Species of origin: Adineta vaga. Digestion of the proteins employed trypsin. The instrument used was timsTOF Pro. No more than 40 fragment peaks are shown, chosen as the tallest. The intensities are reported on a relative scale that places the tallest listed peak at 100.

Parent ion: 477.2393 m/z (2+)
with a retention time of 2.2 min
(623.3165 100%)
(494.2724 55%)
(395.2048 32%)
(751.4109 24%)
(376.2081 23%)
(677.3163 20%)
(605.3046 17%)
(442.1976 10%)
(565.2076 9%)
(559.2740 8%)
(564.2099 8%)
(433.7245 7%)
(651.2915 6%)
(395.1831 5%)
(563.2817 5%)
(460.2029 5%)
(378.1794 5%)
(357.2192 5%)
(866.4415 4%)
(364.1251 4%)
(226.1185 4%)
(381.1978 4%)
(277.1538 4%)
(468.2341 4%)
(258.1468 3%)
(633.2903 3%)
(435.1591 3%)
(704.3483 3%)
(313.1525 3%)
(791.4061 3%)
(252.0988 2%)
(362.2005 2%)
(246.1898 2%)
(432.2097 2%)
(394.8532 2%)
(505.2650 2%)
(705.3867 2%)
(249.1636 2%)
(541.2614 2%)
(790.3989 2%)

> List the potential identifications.
SDKEVYGR (confidence 0.99)

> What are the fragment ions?
258.1468 int KE; 313.1525 b3-H2O; 376.2081 y6(2+); 378.1794 y3-NH3; 395.2048 y3; 432.2097 a4; 433.7245 y7(2+); 442.1976 b4-H2O; 460.2029 b4; 468.2341 precursor-H2O(2+); 494.2724 y4; 541.2614 b5-H2O; 559.2740 b5; 605.3046 y5-H2O; 623.3165 y5; 751.4109 y6; 866.4415 y7